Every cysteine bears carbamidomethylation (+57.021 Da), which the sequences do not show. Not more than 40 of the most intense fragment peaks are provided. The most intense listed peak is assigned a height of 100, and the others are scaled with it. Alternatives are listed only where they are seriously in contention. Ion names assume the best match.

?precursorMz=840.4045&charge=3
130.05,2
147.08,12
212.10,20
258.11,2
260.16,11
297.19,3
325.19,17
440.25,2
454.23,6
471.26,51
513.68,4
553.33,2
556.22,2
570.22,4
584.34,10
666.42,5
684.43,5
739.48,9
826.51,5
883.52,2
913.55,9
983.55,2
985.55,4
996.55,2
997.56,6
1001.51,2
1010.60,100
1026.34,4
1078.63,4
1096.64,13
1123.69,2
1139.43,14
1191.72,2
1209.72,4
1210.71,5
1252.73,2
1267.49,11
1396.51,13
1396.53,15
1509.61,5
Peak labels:
ion	m/z
y_7	739.48
y_8 +S	826.51
y_9 +S	913.55
y_10 +P	1010.60
y_11 +L	1123.69
y_12 +E	1252.73
b_8	1026.34
b_8²⁺	513.68
b_9 +L	1139.43
b_9²⁺	570.22
b_10 +Q	1267.49
b_11 +E	1396.53
b_12 +L	1509.61
internal QE	258.11
Call: CCDDGRDFLQELPSSPAVIALR
Conf.: 90%
Modified residues: only the fixed ones
Precursor mass error: -1.1 ppm
Bonds covered: 8 of 21
Protein: Cytosolic Fe-S cluster assembly factor NUBP1 homolog (LOC113498104, A0A7E5VZS9)
Organism: Trichoplusia ni

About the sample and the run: The study covers Spodoptera frugiperda and Trichoplusia ni. Sample details: strain: High Five; material: cells; extract: tryptic peptides, high pH reversed-phase prefractionated; method: MaxQuant Andromeda peak list, HCD FTMS. Digestion enzyme: trypsin. Where isotope peaks gave a fragment's charge, it was converted to its singly charged m/z.